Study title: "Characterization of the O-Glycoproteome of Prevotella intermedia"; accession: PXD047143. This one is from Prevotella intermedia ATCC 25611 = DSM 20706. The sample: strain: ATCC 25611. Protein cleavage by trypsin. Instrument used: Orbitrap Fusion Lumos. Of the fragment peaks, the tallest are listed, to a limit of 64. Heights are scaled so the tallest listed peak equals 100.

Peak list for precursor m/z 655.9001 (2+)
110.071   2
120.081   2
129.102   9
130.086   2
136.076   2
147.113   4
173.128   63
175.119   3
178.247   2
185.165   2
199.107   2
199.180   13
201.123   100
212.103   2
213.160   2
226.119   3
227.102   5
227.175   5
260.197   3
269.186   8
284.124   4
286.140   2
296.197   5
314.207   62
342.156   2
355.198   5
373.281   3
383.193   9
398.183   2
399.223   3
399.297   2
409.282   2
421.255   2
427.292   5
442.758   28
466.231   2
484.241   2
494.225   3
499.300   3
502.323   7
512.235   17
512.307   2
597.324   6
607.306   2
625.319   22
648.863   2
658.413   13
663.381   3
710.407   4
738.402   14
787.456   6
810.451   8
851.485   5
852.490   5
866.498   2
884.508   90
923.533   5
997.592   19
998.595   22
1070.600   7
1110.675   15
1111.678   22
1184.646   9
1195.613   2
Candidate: TVILPEGVEIIK
Reliability: near certain, 99%
Alternatives: none
PTMs: none
Formula: C61H107N13O18
Error: -0.0 ppm
Share of listed intensity explained: 81%
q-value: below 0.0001
From protein: Leucine-rich repeat domain-containing protein (CTI18_11975, A0A2G8I7W8)
Location: 75-86
Species: Prevotella intermedia
Observed mass: 1309.786 Da
Order not shown by the fragments: T1-V2
Peak annotations: 129.102 y1-H2O, 130.086 y1-NH3, 147.113 y1, 173.128 a2, 185.165 int(VI-CO), 199.107 int(PE-CO), 199.180 int(IL-CO), 201.123 b2, 213.160 int(VI), 227.102 int(PE), 227.175 int(IL), 260.197 y2, 284.124 int(PEG), 286.140 int(EGV), 296.197 b3-H2O, 314.207 b3, 373.281 y3, 383.193 int(PEGV), 399.223 int(GVEI), 399.297 a4, 409.282 b4-H2O, 427.292 b4, 442.758 y8 2+, 499.300 y9 2+, 502.323 y4, 512.235 int(PEGVE), 625.319 int(PEGVEI), 658.413 y6, 710.407 b7, 787.456 y7, 866.498 y8-H2O, 884.508 y8, 997.592 y9, 998.595 y9 isotope, 1110.675 y10